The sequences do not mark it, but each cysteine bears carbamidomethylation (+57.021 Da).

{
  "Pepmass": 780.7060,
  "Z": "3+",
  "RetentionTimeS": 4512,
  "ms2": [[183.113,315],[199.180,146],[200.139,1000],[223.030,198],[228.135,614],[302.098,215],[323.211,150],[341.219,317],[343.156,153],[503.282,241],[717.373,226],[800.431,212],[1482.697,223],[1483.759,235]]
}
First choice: NLLTEFNSNNTDLM(ox)DVEQVK
Est. probability: 0.60
Measured neutral mass: 2339.096 Da
Marked peaks: 503.282 (y_4), 717.373 (y_6), 228.135 (b_2), 341.219 (b_3), 323.211 (b_3-H2O), 200.139 (a_2)

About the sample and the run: Species in the dataset: Streptococcus pneumoniae TIGR4 and Streptococcus pneumoniae D39. Proteins were cut into peptides with trypsin. Acquisition instrument: Q Exactive HF.